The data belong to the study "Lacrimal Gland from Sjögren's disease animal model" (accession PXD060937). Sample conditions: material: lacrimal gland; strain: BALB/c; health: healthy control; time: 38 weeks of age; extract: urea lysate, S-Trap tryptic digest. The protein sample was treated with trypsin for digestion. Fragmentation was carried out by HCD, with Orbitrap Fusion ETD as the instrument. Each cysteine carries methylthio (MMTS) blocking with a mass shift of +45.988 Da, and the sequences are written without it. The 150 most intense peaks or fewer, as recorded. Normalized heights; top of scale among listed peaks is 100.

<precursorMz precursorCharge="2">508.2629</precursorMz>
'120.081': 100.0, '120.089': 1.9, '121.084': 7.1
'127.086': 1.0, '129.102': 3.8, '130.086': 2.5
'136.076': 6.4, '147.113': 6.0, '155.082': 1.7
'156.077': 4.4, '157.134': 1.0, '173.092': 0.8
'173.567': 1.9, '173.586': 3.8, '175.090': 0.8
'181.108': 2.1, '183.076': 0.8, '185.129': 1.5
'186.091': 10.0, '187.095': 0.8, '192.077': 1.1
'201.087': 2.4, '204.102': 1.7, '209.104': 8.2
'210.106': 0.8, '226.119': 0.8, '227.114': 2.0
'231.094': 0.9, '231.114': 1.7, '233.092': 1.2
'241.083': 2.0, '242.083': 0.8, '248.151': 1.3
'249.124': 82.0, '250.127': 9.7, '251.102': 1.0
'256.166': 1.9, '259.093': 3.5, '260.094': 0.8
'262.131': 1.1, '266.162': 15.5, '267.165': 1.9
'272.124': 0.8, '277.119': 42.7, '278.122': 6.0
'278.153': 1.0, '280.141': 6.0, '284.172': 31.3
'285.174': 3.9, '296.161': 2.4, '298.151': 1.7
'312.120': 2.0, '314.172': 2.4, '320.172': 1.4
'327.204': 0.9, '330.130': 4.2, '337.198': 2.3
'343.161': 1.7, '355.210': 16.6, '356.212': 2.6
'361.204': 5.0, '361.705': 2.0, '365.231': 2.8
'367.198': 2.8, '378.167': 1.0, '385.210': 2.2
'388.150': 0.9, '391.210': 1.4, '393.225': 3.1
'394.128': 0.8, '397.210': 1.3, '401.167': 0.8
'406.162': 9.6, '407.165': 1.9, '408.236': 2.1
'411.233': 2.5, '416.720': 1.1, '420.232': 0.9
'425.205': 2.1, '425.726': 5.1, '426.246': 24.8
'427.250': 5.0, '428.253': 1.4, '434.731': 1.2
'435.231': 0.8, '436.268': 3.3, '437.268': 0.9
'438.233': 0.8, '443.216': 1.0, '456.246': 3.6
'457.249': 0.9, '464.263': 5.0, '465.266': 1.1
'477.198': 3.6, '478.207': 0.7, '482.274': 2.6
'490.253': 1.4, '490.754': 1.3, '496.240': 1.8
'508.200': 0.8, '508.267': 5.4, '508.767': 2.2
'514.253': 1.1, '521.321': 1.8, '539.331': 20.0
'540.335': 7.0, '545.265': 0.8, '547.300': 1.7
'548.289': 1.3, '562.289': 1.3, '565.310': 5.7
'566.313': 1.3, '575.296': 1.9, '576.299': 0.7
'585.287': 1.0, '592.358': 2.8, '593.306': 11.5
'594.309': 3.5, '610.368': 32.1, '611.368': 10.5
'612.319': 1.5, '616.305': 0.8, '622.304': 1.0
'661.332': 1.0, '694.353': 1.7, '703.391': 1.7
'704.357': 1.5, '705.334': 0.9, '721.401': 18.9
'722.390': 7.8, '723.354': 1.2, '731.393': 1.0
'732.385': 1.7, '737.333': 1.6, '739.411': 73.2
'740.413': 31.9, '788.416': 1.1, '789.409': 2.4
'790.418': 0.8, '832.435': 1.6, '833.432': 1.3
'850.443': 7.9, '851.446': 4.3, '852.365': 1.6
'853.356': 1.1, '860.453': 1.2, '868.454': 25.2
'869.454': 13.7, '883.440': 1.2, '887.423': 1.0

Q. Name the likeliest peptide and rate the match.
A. FEEALAAHK, probability 99%

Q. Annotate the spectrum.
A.
imm F	120.081
imm F isotope	121.084
y1-H2O	129.102
y1-NH3	130.086
y1	147.113
internal AL-CO	157.134
internal EA-CO	173.092
internal AH-CO	181.108
internal EA-H2O	183.076
internal AL	185.129
internal EA	201.087
internal AH	209.104
internal AH isotope	210.106
internal EE-H2O	241.083
internal EE-H2O isotope	242.083
a2	249.124
a2 isotope	250.127
internal ALA	256.166
internal EE	259.093
internal EE isotope	260.094
y2-H2O	266.162
y2-H2O isotope	267.165
b2	277.119
b2 isotope	278.122
internal AAH	280.141
y2	284.172
y2 isotope	285.174
internal EAL-H2O	296.161
internal EEA-H2O	312.120
internal EAL	314.172
internal ALAA	327.204
internal EEA	330.130
y3-H2O	337.198
y3	355.210
y3 isotope	356.212
y7-H2O++	361.204
y7-H2O++ isotope	361.705
a3	378.167
internal EALA	385.210
b3-H2O	388.150
internal LAAH	393.225
b3	406.162
b3 isotope	407.165
y4-H2O	408.236
y8-H2O++	425.726
y4	426.246
y4 isotope	427.250
y4 2nd isotope	428.253
y8++	434.731
y8++ isotope	435.231
internal EEAL	443.216
b4	477.198
p++	508.267
p++ isotope	508.767
y5	539.331
y5 isotope	540.335
y6	610.368
y6 isotope	611.368
y7-H2O	721.401
y7-NH3	722.390
y7	739.411
y7 isotope	740.413
y8-H2O	850.443
y8-H2O isotope	851.446
y8	868.454
y8 isotope	869.454

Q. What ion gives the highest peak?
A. The peak at m/z 120.081 is assigned to imm F, which represents the immonium ion of phenylalanine.